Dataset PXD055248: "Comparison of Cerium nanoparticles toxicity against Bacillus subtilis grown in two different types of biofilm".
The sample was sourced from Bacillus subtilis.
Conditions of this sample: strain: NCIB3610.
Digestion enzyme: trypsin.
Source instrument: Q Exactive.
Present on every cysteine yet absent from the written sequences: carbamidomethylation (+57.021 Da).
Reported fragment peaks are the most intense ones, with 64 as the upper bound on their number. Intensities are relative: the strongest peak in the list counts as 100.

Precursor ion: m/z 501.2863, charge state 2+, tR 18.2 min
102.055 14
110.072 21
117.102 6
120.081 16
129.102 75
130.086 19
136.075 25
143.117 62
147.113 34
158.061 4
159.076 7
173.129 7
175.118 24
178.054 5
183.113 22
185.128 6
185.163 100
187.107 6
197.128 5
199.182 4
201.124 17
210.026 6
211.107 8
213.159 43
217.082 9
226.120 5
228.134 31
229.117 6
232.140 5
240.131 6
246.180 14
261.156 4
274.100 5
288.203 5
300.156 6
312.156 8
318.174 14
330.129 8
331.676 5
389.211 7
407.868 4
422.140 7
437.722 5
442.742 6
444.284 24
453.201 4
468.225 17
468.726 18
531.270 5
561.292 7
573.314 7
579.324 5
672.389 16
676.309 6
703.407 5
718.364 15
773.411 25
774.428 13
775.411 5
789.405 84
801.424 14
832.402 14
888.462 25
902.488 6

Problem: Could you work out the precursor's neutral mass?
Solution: It is 1000.558 Da, since (m/z − 1.00728) × 2 gives that value.

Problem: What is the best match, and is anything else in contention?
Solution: VIATDLAGNK (almost certain, 99%)

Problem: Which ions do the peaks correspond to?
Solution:
m/z 147.113: y1
m/z 261.156: y2
m/z 318.174: y3
m/z 389.211: y4
m/z 718.364: y7
m/z 789.405: y8
m/z 902.488: y9
m/z 213.159: b2
m/z 129.102: y1-H2O
m/z 130.086: y1-NH3
m/z 300.156: y6-H2O++
m/z 442.742: y9-H2O++
m/z 185.163: a2

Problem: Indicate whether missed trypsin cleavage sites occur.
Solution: No.

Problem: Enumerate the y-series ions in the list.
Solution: y1, y2, y3, y4, y7, y8 and y9.

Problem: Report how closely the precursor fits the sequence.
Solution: m/z (calc) = 501.2849; error = +2.7 ppm.

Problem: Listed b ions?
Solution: b2.